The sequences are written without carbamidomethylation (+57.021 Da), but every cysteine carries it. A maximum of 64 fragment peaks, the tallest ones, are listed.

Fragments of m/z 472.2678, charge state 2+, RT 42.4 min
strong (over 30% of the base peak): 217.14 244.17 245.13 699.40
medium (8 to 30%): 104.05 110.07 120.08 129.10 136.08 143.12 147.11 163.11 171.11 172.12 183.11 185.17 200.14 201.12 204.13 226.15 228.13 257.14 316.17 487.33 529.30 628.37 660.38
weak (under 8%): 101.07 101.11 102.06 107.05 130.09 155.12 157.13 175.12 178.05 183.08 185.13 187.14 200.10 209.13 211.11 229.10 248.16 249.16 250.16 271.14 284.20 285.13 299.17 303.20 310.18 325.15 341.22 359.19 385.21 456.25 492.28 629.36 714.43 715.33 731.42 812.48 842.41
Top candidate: MLAVGIDPK 99%
Mods: none | Molecular formula: C42H74N10O12S | Precursor mass error: +0.2 ppm | Explained intensity: 62% | Backbone bonds with an ion: 7 of 8 | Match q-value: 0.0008 | Observed mass: 942.521 Da | Specificity: one end was not made by the enzyme | Residues the ladder does not order: G5-I6
Peak assignments: 101.11 (imm K), 104.05 (imm M), 129.10 (y1-18), 130.09 (y1-17), 143.12 (AV-28 internal), 147.11 (y1), 157.13 (LA-28 internal), 171.11 (AV internal), 185.13 (LA internal), 217.14 (a2), 226.15 (y2-18), 228.13 (AVG internal), 244.17 (y2), 245.13 (b2), 284.20 (LAV internal), 316.17 (b3), 341.22 (LAVG internal), 359.19 (y3), 385.21 (VGID internal), 529.30 (y5), 628.37 (y6), 699.40 (y7), 812.48 (y8)

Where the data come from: Digestion was done with trypsin. Acquisition: HCD on Q Exactive.